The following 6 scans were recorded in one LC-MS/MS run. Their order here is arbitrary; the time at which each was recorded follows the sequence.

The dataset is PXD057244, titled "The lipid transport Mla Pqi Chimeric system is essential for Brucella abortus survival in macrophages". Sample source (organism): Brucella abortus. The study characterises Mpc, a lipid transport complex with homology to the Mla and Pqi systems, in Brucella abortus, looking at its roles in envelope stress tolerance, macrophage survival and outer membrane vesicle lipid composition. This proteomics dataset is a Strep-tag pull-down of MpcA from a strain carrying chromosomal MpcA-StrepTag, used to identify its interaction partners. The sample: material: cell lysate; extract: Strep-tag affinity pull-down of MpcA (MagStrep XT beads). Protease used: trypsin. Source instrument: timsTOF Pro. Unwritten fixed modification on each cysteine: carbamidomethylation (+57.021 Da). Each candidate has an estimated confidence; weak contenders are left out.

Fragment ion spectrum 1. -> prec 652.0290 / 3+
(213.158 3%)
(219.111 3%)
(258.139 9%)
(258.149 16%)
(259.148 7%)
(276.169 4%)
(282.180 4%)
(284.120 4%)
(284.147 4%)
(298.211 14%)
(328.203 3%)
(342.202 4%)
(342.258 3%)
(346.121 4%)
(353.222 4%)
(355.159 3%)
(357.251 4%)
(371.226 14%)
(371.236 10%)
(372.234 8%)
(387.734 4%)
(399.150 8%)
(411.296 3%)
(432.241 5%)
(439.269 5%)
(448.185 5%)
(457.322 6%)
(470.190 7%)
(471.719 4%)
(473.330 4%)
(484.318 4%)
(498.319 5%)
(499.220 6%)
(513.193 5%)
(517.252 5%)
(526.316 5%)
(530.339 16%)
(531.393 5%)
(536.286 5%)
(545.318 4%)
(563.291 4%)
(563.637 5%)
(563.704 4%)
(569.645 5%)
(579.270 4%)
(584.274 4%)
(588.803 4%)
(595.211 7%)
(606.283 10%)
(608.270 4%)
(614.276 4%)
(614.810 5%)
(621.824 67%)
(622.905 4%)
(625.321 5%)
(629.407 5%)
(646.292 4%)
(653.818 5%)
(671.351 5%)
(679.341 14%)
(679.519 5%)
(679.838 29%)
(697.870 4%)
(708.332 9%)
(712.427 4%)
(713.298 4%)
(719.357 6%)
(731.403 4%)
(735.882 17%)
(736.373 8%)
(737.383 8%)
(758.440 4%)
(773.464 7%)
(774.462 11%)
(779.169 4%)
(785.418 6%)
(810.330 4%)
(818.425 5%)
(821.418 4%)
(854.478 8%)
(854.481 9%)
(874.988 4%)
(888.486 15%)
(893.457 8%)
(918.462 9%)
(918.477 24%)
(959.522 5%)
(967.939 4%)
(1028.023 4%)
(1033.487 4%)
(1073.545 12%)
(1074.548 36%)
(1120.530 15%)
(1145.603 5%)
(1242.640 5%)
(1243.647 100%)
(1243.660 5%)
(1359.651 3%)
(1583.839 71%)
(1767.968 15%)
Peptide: SVAIILDPAN(deam)ADGSVGAVKR
Confidence: 0.98
Fragment ions:
b3 258.149
int(AII) 298.211
int(ILD) 342.202
b4-H2O 353.222
int(PAN(deam)A) 355.159
b4 371.226
int(DPAN(deam)) 399.150
int(AIIL) 411.296
int(PAN(deam)AD) 470.190
b5 484.318
y5 530.339
y13++ 621.824
y6 629.407
y14++ 679.341
b7 712.427
y15++ 735.882
y8 773.464
y9 888.486
y10 959.522
y11 1074.548
y12 1145.603
y13 1242.640
y16 1583.839
y18 1767.968
tR = 37.7 min

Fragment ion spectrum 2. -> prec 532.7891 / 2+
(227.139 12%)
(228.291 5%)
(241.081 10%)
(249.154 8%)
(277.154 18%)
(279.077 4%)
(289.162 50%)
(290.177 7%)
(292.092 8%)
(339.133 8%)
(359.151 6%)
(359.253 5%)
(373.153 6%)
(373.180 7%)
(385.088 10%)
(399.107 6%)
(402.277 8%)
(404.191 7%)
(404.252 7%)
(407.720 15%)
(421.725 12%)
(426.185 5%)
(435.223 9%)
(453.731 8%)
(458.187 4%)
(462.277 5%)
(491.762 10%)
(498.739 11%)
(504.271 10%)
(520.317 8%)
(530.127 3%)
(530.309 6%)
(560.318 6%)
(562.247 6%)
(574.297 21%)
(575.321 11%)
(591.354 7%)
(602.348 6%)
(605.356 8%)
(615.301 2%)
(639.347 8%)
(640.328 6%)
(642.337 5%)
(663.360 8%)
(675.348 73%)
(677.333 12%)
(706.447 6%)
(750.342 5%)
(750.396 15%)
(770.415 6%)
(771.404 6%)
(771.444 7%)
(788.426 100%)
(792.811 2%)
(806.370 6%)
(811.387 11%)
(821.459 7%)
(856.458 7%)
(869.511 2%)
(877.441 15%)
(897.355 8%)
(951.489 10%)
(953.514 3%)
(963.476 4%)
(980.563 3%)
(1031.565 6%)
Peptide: IYLTGIN(deam)NR
Confidence: 0.98
Fragment ions:
b2 277.154
y2 289.162
y3 404.191
int(YLTG) 435.223
y5 574.297
y6 675.348
y7-H2O 770.415
y7-NH3 771.404
y7 788.426
y8 951.489
tR = 29.6 min

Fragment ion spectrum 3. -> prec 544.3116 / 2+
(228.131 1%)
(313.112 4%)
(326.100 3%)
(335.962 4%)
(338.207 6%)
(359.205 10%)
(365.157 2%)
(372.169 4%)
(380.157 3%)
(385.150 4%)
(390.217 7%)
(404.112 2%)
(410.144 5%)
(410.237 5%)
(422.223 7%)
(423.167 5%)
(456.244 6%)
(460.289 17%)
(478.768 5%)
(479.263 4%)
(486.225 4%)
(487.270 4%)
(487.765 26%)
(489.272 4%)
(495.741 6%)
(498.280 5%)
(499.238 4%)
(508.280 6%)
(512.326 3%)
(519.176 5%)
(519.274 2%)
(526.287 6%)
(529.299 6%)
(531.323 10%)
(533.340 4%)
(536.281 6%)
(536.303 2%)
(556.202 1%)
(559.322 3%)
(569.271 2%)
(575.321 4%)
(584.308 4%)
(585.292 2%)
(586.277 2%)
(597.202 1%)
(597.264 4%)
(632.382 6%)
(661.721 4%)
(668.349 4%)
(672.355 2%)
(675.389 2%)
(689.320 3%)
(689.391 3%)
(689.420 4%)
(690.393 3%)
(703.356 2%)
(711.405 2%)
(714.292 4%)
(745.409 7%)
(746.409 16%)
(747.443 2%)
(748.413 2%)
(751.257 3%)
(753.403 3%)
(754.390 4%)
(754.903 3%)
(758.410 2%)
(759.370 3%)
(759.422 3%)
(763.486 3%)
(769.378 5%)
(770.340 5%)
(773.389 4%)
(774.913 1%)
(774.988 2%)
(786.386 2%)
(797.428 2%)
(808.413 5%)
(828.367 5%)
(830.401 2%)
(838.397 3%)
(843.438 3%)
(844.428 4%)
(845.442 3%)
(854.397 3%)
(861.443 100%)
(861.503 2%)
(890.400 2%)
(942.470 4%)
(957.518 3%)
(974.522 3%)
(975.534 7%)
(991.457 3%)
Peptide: ILN(deam)GGTAAITR
Confidence: 0.99
Fragment ions:
y9-H2O++ 422.223
b5 456.244
y4 460.289
y10++ 487.765
y5 531.323
y7 689.391
y8 746.409
y9 861.443
y10 974.522
tR = 22.8 min

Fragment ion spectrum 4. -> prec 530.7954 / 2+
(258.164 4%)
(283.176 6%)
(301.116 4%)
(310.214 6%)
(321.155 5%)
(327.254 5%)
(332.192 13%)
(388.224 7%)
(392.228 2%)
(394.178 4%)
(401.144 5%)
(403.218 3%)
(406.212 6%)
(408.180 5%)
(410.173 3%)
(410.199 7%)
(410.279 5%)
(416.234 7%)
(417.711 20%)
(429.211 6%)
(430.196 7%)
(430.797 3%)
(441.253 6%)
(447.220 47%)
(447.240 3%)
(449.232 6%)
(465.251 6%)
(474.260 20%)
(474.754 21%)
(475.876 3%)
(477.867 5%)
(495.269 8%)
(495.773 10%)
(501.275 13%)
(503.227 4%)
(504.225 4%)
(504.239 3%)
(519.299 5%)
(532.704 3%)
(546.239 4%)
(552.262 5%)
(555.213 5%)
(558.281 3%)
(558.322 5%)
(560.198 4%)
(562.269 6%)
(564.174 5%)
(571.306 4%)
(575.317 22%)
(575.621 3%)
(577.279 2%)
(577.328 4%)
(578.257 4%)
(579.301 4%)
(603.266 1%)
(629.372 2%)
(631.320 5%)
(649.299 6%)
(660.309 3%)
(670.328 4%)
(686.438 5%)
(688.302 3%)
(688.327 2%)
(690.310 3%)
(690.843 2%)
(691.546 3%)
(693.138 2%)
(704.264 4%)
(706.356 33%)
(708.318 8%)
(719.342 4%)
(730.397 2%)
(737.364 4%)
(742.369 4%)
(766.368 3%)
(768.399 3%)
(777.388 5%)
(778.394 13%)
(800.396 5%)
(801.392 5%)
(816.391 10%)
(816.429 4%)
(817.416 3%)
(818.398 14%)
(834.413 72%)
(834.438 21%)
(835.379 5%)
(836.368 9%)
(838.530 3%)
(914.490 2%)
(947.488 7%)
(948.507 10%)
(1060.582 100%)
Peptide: LIGAMKN(deam)GQK
Confidence: 0.98
Fragment ions:
int(N(deam)GQ) 301.116
y3 332.192
y8++ 417.711
y4-H2O 429.211
y4-NH3 430.196
y4 447.220
b9-NH3++ 449.232
y9++ 474.260
y5-NH3 558.281
y5 575.317
y6 706.356
b8-H2O 768.399
y7 777.388
y8 834.413
b9 914.490
y9 947.488
parent 1060.582
tR = 12.5 min

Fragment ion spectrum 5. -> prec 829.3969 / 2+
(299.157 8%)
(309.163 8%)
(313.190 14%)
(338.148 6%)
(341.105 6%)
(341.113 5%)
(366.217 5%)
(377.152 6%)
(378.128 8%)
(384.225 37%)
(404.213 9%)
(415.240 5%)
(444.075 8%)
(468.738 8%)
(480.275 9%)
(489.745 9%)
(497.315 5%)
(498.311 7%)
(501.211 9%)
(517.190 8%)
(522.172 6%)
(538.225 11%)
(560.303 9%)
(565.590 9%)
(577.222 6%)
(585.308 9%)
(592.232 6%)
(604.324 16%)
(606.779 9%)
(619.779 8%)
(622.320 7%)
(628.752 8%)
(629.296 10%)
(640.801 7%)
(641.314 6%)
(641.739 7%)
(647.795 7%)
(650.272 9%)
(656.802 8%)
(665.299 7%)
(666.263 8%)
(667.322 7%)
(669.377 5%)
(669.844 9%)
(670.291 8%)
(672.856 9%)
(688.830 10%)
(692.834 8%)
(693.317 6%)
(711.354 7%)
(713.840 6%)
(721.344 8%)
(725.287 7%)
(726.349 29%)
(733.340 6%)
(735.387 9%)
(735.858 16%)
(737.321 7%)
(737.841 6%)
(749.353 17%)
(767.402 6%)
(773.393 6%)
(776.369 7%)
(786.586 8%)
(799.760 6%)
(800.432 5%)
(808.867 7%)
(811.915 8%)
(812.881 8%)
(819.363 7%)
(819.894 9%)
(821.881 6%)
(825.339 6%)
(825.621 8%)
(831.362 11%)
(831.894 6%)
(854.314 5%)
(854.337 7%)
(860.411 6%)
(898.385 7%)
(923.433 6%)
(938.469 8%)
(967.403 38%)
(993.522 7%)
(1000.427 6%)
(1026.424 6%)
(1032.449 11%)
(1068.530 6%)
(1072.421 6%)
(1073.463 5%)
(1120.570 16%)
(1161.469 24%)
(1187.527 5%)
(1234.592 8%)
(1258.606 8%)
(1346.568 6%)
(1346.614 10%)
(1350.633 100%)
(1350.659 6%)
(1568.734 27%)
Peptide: LAQAIEAHGTQN(deam)DFAA
Confidence: 0.95
Fragment ions:
b3 313.190
int(EAH) 338.148
b4-H2O 366.217
int(N(deam)DF) 378.128
b4 384.225
b5-NH3 480.275
b5 497.315
y6 666.263
y14++ 737.321
b14++ 749.353
b15-NH3++ 776.369
y10 1032.449
b11 1120.570
y11 1161.469
b13 1350.633
b15 1568.734
tR = 26.6 min

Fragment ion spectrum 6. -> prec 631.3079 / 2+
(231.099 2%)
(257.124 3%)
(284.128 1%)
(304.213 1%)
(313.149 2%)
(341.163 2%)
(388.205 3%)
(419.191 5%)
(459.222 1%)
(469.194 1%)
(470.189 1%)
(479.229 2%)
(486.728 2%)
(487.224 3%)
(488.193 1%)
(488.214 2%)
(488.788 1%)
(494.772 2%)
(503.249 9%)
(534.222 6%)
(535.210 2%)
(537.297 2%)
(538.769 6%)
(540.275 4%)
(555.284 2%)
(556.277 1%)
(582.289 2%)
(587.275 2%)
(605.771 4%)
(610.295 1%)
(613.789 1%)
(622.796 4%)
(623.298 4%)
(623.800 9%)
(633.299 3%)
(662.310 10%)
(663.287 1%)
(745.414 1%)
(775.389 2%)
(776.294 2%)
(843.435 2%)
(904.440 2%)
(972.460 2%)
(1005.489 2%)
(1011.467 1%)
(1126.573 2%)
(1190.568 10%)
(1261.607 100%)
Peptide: ANATEIKDEDR
Confidence: 0.99
Fragment ions:
b3 257.124
y6++ 388.205
y3 419.191
a5 459.222
b5-NH3 470.189
b9++ 486.728
b5 487.224
y8++ 503.249
y4 534.222
y9++ 538.769
b6-H2O 582.289
y10-NH3++ 587.275
parent-NH3++ 622.796
parent-NH3++ iso1 623.298
y5 662.310
y6 775.389
b8 843.435
y7 904.440
b9 972.460
y8 1005.489
y10 1190.568
parent 1261.607
tR = 9.7 min